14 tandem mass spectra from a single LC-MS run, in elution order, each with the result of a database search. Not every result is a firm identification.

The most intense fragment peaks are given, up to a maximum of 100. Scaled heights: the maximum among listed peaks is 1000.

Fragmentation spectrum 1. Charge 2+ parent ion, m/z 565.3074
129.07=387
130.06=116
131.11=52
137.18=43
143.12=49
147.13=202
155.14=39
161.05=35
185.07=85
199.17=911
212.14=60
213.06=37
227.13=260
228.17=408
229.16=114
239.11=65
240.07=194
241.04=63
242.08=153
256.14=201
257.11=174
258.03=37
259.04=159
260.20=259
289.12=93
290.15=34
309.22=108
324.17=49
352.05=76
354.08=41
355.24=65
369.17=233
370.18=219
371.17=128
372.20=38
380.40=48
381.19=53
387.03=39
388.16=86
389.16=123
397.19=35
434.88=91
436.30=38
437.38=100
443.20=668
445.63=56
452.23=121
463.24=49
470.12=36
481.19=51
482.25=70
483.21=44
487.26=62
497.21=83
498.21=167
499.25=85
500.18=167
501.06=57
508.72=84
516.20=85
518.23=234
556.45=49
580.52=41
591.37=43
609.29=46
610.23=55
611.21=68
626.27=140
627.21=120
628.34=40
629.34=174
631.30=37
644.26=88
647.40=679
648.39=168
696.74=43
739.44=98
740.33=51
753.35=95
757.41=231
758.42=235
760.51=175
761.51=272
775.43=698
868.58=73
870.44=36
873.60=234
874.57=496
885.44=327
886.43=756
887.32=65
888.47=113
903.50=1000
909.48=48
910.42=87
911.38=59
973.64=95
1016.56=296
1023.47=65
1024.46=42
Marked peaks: 129.07 = y1-H2O | 147.13 = y1 | 199.17 = a2 | 227.13 = b2 | 260.20 = y2 | 324.17 = y5++ | 355.24 = b3 | 389.16 = y3 | 443.20 = y7-H2O++ | 452.23 = y7++ | 518.23 = y4 | 629.34 = y5-H2O | 647.40 = y5 | 648.39 = y5 iso1 | 757.41 = y6-H2O | 758.42 = y6-NH3 | 775.43 = y6 | 870.44 = b7 | 886.43 = y7-NH3 | 887.32 = y7-NH3 iso1 | 903.50 = y7 | 1016.56 = y8
Rank 1: LLQQEEEIK
Match probability: 90%
Alternatives: none
PTMs: none

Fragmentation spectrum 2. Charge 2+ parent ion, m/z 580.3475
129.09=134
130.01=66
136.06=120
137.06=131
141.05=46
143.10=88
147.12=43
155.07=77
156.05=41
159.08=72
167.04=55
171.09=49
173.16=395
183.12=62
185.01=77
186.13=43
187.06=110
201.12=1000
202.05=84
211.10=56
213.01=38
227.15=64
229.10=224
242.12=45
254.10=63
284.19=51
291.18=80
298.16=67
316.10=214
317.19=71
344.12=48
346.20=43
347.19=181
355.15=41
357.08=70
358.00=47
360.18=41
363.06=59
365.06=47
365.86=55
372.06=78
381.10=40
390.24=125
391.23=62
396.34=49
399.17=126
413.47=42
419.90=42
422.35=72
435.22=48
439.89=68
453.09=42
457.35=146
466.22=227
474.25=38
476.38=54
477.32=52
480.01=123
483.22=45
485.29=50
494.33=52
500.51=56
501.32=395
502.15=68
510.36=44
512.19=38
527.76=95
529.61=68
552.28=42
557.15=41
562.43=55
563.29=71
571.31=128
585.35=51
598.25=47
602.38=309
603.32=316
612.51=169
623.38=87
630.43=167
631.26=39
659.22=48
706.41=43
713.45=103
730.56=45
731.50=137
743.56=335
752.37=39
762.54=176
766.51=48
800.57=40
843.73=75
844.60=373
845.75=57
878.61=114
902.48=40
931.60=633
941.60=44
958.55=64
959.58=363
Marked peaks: 137.06 = y1-H2O | 155.07 = y1 | 201.12 = a2 | 211.10 = b2-H2O | 229.10 = b2 | 291.18 = y2 | 298.16 = b3-H2O | 316.10 = b3 | 399.17 = b4-H2O | 457.35 = y8-H2O++ | 466.22 = y8++ | 501.32 = y4 | 502.15 = y4 iso1 | 512.19 = b5-H2O | 571.31 = prec-H2O++ | 612.51 = y5-H2O | 630.43 = y5 | 631.26 = y5 iso1 | 743.56 = y6 | 844.60 = y7 | 845.75 = y7 iso1 | 931.60 = y8
Rank 1: DLSTIEPLK[Label:13C(6)15N(2)]K[Label:13C(6)15N(2)]
Match probability: 50%
Alternatives: DISTLEPLK[Label:13C(6)15N(2)]K[Label:13C(6)15N(2)] 50%
Leucine and isoleucine cannot be told apart here.

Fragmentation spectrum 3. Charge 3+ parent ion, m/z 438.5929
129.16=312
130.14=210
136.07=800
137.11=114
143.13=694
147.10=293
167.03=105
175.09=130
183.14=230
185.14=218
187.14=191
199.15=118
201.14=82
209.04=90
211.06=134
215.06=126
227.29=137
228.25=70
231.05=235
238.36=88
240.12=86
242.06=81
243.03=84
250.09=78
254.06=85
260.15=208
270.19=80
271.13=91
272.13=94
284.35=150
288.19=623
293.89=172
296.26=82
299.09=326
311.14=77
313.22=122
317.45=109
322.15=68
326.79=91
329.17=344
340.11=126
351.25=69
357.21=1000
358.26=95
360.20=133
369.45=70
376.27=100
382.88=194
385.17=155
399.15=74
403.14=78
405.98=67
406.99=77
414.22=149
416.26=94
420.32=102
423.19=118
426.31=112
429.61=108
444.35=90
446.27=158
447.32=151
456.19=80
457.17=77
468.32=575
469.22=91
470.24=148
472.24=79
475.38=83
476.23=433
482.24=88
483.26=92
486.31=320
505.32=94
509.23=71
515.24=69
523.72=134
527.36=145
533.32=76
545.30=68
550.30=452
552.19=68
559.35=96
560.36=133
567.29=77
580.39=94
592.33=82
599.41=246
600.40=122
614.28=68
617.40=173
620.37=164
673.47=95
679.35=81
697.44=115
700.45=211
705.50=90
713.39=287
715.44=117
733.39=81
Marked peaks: no ion series assigned
Rank 1: not identified

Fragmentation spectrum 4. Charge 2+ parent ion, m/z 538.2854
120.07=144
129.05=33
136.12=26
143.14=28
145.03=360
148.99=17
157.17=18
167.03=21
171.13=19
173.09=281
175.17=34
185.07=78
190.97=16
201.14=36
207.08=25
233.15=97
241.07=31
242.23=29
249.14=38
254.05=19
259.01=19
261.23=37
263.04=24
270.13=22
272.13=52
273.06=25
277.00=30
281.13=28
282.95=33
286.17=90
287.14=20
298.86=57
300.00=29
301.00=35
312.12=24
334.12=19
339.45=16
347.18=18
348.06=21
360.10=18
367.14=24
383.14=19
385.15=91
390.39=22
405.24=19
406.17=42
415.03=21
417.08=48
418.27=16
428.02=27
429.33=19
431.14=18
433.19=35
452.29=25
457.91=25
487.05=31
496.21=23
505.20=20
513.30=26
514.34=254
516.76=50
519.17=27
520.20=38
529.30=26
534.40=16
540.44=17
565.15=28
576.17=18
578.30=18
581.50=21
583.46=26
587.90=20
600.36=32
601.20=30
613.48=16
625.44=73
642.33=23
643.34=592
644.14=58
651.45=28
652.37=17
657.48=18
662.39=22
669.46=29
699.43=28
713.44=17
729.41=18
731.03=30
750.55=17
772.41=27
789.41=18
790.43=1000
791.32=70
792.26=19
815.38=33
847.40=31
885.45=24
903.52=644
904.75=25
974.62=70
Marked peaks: 120.07 = imm F | 145.03 = a2 | 173.09 = b2 | 185.07 = y1 | 272.13 = y2 | 286.17 = b3 | 385.15 = y3 | 433.19 = b4 | 514.34 = y4 | 643.34 = y5 | 644.14 = y5 iso1 | 772.41 = y6-H2O | 790.43 = y6 | 791.32 = y6 iso1 | 885.45 = y7-H2O | 903.52 = y7
Rank 1: TALFEEISR[Label:13C(6)15N(4)]
Match probability: 99%
Alternatives: none
PTMs: a heavy SILAC label on R9
Protein: Structural maintenance of chromosomes protein 1A (SMC1A, Q14683)
Organism: Homo sapiens

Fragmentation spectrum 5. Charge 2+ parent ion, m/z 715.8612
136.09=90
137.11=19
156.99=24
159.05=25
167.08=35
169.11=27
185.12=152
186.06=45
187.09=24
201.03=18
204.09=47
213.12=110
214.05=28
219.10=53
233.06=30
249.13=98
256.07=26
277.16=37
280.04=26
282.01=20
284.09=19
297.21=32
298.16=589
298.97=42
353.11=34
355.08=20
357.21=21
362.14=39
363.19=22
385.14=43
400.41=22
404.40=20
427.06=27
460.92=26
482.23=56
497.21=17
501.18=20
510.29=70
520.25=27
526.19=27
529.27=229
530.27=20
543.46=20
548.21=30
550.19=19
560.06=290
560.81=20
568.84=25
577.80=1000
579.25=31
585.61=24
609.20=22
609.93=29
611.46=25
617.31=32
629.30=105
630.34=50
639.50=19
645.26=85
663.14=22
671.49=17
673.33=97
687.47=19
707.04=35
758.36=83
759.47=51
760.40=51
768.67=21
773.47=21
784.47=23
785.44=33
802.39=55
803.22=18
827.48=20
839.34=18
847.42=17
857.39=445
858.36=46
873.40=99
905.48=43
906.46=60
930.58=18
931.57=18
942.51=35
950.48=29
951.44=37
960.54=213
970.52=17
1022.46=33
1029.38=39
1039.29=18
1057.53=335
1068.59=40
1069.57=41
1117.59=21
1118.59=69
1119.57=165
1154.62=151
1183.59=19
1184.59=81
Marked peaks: 136.09 = imm Y | 167.08 = y1-H2O | 185.12 = y1 | 249.13 = a2 | 277.16 = b2 | 298.16 = y2 | 510.29 = y4 | 529.27 = y9++ | 577.80 = y10++ | 629.30 = b6 | 630.34 = b6 iso1 | 673.33 = y5 | 758.36 = b7 | 759.47 = b7 iso1 | 784.47 = y6-H2O | 785.44 = y6-NH3 | 802.39 = y6 | 803.22 = y6 iso1 | 873.40 = y7 | 942.51 = y8-H2O | 960.54 = y8 | 1057.53 = y9 | 1154.62 = y10
Rank 1: LYPPSAEYPDLR[Label:13C(6)15N(4)]
Match probability: 99%
Alternatives: none
PTMs: a heavy SILAC label on R12
Protein: Creatine kinase U-type, mitochondrial (CKMT1A, P12532)
Organism: Homo sapiens

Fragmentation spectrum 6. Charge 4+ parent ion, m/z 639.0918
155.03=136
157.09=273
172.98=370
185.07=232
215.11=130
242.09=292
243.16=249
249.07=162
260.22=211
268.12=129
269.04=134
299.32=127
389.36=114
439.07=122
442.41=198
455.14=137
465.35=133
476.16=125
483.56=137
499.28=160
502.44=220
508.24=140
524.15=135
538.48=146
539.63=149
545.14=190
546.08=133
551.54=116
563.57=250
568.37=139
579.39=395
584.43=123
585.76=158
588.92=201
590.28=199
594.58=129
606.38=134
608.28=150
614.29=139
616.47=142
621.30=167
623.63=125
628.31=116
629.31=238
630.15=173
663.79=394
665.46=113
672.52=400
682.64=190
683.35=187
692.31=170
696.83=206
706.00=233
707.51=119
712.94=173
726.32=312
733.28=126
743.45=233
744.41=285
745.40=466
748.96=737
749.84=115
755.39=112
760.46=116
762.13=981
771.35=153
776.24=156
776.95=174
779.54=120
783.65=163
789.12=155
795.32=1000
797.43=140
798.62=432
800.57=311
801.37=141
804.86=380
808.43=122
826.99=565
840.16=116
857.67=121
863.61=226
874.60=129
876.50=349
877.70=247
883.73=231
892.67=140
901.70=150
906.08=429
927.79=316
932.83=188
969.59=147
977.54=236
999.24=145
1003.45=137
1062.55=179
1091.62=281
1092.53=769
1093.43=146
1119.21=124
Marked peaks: no ion series assigned
Rank 1: no reliable match

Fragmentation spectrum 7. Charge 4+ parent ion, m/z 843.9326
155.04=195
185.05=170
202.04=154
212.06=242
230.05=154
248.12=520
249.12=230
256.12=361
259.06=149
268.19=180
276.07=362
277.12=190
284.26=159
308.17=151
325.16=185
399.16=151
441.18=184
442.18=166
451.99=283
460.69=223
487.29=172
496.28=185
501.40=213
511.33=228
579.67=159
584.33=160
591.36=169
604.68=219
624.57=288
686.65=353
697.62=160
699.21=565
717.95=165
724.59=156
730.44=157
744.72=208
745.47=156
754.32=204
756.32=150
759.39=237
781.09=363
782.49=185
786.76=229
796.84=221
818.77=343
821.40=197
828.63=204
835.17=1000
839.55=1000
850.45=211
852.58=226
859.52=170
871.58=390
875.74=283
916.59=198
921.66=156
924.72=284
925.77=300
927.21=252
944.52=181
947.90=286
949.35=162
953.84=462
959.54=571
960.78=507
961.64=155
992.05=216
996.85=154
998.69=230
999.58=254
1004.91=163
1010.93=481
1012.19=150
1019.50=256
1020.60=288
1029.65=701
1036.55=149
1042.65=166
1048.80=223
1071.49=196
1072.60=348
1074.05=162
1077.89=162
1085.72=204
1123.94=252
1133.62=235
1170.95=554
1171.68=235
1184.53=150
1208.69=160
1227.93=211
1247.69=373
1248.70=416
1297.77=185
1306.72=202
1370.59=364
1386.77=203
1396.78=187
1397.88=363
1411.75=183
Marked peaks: 155.04 = y1 | 212.06 = b2-H2O | 230.05 = b2 | 256.12 = y5++ | 268.19 = y2 | 325.16 = b3-H2O | 451.99 = y8++ | 496.28 = b5-H2O | 511.33 = y5 | 584.33 = b6-NH3 or y16+++ | 781.09 = y22+++ | 839.55 = prec-H2O++++ | 871.58 = y25+++ | 925.77 = y17++ | 953.84 = y27+++ | 959.54 = y9 | 1010.93 = y29+++ | 1029.65 = y19++ | 1048.80 = y30+++ | 1071.49 = b11-H2O | 1072.60 = y10 | 1170.95 = y22++ | 1184.53 = b12-H2O | 1208.69 = y11 | 1227.93 = y23++ | 1297.77 = b13-H2O or y25-H2O++ | 1306.72 = y25++ or y12-NH3 | 1386.77 = y26++
Rank 1: QTIGNSC[Carbamidomethyl]GTIGLIHAVANNQDK[Label:13C(6)15N(2)]LGFEDGSVLK[Label:13C(6)15N(2)]
Match probability: 99%
Alternatives: none
PTMs: carbamidomethylation on C7, a heavy SILAC label on K22 and a heavy SILAC label on K32
Protein: Ubiquitin carboxyl-terminal hydrolase isozyme L1 (UCHL1, P09936)
Organism: Homo sapiens

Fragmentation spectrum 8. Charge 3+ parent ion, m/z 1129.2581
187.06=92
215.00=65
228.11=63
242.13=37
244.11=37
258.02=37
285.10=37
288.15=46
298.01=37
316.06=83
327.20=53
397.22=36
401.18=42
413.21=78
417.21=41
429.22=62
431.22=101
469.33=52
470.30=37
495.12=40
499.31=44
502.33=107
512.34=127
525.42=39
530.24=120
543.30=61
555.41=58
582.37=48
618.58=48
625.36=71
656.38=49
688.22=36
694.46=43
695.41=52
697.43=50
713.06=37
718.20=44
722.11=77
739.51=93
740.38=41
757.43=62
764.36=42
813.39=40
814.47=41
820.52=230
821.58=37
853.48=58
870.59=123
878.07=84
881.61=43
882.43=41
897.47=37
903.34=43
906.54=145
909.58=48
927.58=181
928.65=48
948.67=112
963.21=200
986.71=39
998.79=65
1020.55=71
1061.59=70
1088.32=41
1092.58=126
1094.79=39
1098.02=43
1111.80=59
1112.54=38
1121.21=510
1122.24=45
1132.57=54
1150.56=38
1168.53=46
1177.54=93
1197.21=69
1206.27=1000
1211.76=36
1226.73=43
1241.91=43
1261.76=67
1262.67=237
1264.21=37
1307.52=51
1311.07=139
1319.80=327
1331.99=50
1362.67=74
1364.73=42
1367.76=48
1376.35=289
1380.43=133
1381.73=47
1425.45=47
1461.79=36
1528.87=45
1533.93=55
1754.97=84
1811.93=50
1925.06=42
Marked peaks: no ion series assigned
Rank 1: not identified

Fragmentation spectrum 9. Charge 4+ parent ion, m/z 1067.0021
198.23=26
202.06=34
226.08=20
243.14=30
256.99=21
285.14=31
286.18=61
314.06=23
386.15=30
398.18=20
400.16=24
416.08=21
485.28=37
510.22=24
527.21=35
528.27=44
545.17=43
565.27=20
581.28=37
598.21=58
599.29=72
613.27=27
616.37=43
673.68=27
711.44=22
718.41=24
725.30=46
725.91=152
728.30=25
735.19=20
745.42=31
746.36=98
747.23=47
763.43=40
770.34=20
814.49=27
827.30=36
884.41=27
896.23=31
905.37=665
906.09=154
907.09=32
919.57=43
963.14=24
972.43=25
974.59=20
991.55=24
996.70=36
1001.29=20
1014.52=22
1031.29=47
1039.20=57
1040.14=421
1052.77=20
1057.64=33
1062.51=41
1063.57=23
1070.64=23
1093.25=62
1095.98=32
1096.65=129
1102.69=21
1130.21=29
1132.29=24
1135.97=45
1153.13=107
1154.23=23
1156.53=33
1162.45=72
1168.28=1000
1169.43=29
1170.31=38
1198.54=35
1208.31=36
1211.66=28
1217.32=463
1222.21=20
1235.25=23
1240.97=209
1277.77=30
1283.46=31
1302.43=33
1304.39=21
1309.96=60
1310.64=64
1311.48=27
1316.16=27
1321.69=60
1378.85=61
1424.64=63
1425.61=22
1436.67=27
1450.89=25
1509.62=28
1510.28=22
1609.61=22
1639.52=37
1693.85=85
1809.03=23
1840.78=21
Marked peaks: 202.06 = b2 | 285.14 = b3-H2O | 400.16 = b5-NH3 | 527.21 = b6-H2O | 528.27 = b6-NH3 | 545.17 = b6 | 598.21 = b7-H2O | 599.29 = b7-NH3 | 616.37 = b7 | 745.42 = b8-H2O | 746.36 = b8-NH3 | 747.23 = b8-NH3 iso1 | 763.43 = b8 | 905.37 = y16++ | 996.70 = y9 | 1040.14 = y19++ or y27+++ | 1096.65 = y20++ | 1153.13 = y21++ | 1168.28 = y30+++ | 1217.32 = y22++ | 1240.97 = y32+++ | 1378.85 = y24++ | 1450.89 = y13 | 1509.62 = b14 | 1639.52 = y28++
Rank 1: SNTGGQAFPQC[Carbamidomethyl]VFDHWQILPGDPFDNSSR[Label:13C(6)15N(4)]PSQVVAETR[Label:13C(6)15N(4)]
Match probability: 99%
Alternatives: none
PTMs: carbamidomethylation on C11, a heavy SILAC label on R29 and a heavy SILAC label on R38
Protein: Elongation factor 2 (EEF2, P13639)
Organism: Homo sapiens

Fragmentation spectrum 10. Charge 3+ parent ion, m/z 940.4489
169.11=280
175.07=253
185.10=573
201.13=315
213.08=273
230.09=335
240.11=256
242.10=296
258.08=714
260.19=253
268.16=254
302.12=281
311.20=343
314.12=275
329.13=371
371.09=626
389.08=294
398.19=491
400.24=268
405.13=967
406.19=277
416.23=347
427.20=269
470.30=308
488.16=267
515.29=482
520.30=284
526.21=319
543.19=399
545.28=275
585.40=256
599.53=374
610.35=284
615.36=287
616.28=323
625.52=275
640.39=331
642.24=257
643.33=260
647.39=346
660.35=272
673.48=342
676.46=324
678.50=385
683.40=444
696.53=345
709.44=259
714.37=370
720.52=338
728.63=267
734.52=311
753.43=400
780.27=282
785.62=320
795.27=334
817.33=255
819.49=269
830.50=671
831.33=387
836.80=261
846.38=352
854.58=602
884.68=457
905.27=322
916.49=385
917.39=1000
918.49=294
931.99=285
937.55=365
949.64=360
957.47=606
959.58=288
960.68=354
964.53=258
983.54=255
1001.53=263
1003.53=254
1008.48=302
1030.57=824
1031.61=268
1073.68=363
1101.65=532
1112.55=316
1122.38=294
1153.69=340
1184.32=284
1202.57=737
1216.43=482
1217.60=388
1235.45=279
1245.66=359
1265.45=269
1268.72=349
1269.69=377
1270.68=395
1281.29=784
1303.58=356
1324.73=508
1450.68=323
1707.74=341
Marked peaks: 185.10 = y1 | 230.09 = a3 | 240.11 = b3-H2O | 258.08 = b3 | 405.13 = y3 | 406.19 = y3 iso1 | 416.23 = b5 | 515.29 = b6 | 520.30 = y4 | 615.36 = a7 | 643.33 = b7 | 676.46 = b14-H2O++ | 683.40 = y5 | 714.37 = b8 | 830.50 = y6 | 831.33 = y6 iso1 | 854.58 = y14++ | 884.68 = b10 | 917.39 = y7 | 918.49 = y7 iso1 | 959.58 = y16-H2O++ | 964.53 = b11-NH3 | 1030.57 = y8 | 1031.61 = y8 iso1 | 1101.65 = y9 | 1112.55 = b12 | 1202.57 = y10 | 1303.58 = y11 | 1450.68 = y12 | 1707.74 = y14
Rank 1: AVSTGVQAGIPMPC[Carbamidomethyl]FTTALSFYDGYR[Label:13C(6)15N(4)]
Match probability: 99%
Alternatives: none
PTMs: carbamidomethylation on C14 and a heavy SILAC label on R26
Protein: 6-phosphogluconate dehydrogenase, decarboxylating (PGD, P52209)
Organism: Homo sapiens

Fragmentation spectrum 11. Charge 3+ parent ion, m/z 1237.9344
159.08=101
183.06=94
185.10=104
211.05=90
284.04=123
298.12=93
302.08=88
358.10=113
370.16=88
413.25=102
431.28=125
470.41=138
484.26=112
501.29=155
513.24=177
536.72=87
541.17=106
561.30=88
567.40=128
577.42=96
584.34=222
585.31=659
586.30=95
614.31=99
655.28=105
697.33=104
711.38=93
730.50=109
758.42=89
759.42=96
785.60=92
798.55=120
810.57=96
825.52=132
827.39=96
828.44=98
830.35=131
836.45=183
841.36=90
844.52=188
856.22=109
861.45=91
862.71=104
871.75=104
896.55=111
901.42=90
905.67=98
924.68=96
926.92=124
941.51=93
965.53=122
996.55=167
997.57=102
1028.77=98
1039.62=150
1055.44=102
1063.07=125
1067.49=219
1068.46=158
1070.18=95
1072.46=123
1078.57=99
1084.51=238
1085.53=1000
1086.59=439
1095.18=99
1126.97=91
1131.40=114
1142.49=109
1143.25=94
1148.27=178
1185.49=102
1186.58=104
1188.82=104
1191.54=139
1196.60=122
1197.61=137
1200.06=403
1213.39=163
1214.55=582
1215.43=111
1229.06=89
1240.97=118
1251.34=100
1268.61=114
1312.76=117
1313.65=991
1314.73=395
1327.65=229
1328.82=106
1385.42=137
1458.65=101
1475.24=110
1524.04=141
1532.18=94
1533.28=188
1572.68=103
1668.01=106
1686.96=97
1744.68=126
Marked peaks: 159.08 = imm W | 302.08 = y2 | 584.34 = b5 | 585.31 = y4 | 586.30 = y4 iso1 | 825.52 = b16-H2O++ | 830.35 = y6 | 844.52 = y14++ | 901.42 = y7 | 996.55 = b9 | 997.57 = b9 iso1 | 1067.49 = b10 or y9-H2O | 1085.53 = y9 | 1086.59 = y9 iso1 | 1095.18 = y19++ | 1196.60 = b11-H2O or y10-H2O | 1197.61 = b11-NH3 or y10-NH3 | 1200.06 = y21++ | 1214.55 = y10 | 1215.43 = y10 iso1 | 1313.65 = b12 | 1314.73 = b12 iso1 | 1327.65 = y11 | 1328.82 = y11 iso1 | 1458.65 = y12 | 1572.68 = y13 | 1668.01 = b16 | 1744.68 = y15
Rank 1: K[Label:13C(6)15N(2)]IGYNPDTVAFVPISGWNGDNMLEPSANMPWFK[Label:13C(6)15N(2)]
Match probability: 99%
Alternatives: none
PTMs: a heavy SILAC label on K1 and a heavy SILAC label on K33

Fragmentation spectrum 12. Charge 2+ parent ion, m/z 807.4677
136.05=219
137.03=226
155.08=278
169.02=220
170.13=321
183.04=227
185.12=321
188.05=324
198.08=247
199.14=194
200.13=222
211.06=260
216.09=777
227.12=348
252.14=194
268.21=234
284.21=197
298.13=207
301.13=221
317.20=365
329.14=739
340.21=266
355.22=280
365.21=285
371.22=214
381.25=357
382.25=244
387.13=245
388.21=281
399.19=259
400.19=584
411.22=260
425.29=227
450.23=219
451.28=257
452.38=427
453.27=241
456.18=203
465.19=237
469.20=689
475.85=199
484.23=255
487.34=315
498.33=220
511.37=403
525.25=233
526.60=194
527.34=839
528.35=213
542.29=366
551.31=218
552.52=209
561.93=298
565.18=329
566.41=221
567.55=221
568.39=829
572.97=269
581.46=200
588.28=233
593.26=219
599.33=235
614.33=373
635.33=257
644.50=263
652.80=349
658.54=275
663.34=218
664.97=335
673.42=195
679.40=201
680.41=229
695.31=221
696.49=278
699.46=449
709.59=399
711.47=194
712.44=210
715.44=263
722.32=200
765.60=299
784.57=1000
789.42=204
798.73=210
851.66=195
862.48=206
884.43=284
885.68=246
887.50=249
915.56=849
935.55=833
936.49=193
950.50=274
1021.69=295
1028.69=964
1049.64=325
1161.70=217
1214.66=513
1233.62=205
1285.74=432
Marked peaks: 188.05 = a2 | 198.08 = b2-H2O | 216.09 = b2 | 301.13 = a3 | 317.20 = y3 | 329.14 = b3 | 400.19 = b4 | 469.20 = b5-H2O | 487.34 = b5 | 527.34 = y5 | 528.35 = y5 iso1 | 614.33 = y6 | 699.46 = b7 | 784.57 = y8 | 798.73 = prec-H2O++ | 887.50 = b9 | 915.56 = y9 | 1028.69 = y10 | 1214.66 = y12 | 1285.74 = y13
Rank 1: [Carbamidomethyl]-SALASVIMGLSPILGK
Match probability: 70%
Alternatives: none

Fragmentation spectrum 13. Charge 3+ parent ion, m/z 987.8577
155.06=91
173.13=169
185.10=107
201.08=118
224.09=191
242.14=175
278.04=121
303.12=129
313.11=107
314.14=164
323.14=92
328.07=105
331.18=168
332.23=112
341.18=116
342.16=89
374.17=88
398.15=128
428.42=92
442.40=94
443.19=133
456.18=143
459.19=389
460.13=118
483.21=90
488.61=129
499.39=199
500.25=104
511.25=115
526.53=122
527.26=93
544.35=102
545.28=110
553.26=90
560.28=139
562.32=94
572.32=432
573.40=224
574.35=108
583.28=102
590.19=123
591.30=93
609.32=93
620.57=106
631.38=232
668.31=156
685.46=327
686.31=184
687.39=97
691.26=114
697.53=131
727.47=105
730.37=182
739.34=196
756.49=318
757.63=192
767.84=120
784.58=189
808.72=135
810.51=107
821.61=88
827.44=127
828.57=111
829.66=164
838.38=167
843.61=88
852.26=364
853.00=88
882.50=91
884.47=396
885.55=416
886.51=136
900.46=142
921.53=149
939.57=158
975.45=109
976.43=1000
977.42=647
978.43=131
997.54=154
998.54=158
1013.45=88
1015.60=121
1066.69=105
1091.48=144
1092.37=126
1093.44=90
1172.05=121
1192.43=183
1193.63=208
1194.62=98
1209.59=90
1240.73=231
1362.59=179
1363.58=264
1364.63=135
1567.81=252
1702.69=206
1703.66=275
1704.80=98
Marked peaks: 155.06 = y1 | 173.13 = a2 | 201.08 = b2 | 314.14 = b3 | 560.28 = y4 | 572.32 = y10++ | 631.38 = y5 | 730.37 = y6 | 784.58 = y14++ | 829.66 = y7 | 882.50 = y8-H2O | 884.47 = y16++ | 900.46 = y8 | 921.53 = b9-H2O | 939.57 = b9 | 997.54 = y9-H2O | 998.54 = y9-NH3 | 1015.60 = y9 | 1240.73 = y11 | 1567.81 = y14
Rank 1: TVLLSLQALLAAAEPDDPQDAVVANQYK[Label:13C(6)15N(2)]
Match probability: 99%
Alternatives: none
PTMs: a heavy SILAC label on K28
Protein: Ubiquitin-conjugating enzyme E2 K (UBE2K, P61086)
Organism: Homo sapiens

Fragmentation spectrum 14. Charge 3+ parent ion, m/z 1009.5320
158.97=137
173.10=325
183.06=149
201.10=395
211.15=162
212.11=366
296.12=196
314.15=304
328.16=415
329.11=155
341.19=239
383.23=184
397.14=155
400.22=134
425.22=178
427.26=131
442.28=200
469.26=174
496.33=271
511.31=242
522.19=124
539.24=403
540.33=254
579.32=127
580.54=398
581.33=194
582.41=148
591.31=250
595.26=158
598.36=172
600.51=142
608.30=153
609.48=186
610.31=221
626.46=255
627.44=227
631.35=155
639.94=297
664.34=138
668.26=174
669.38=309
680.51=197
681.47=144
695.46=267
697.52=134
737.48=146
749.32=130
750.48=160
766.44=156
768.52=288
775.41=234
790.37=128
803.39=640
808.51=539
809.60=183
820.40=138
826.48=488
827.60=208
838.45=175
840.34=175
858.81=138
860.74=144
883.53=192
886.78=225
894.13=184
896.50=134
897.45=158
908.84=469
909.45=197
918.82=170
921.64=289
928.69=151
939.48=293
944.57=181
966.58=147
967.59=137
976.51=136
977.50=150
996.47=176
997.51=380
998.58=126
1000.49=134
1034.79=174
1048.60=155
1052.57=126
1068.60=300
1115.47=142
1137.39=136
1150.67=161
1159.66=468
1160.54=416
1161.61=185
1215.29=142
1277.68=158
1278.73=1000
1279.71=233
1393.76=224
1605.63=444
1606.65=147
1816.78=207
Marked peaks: 158.97 = imm W | 173.10 = a2 | 183.06 = b2-H2O | 201.10 = b2 | 296.12 = b3-H2O | 314.15 = b3 | 341.19 = y2 | 427.26 = b4 | 442.28 = y7++ | 469.26 = y3 | 496.33 = b5-H2O | 591.31 = y10++ | 598.36 = y4 | 609.48 = b6-H2O | 639.94 = y11++ | 669.38 = y5 | 697.52 = y12++ | 737.48 = b7-H2O | 750.48 = y6-H2O | 768.52 = y6 | 803.39 = y14++ | 808.51 = b16-H2O++ or b8-H2O | 826.48 = b8 | 827.60 = b8 iso1 | 860.74 = y15++ | 883.53 = y7 | 908.84 = y16++ | 921.64 = b9-H2O | 939.48 = b9 | 944.57 = y17++ | 997.51 = y8 | 998.58 = y8 iso1 | 1052.57 = b10 | 1068.60 = y9 | 1215.29 = b24++ | 1278.73 = y11 | 1393.76 = y12 | 1605.63 = y14 | 1606.65 = y14 iso1 | 1816.78 = y16
Rank 1: TVLLSIQALLSAPNPDDPLANDVAEQWK[Label:13C(6)15N(2)]
Match probability: 99%
Alternatives: none
PTMs: a heavy SILAC label on K28
Protein: Ubiquitin-conjugating enzyme E2 N (UBE2N, P61088)
Organism: Homo sapiens

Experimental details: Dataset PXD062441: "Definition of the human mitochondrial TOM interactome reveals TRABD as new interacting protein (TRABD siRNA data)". The specimen is from Homo sapiens. Sample conditions: strain: HEK293 Flp-In T-REx; material: whole cell lysate; medium: SILAC DMEM high glucose with 10% dialyzed FBS; time: 72 h after siRNA transfection; silac mix: TRABD siRNA versus non-targeting siRNA. Enzyme used for proteolysis: trypsin. Acquisition: HCD on Orbitrap Ascend. MS2 resolution: low (0.5 m/z tolerance).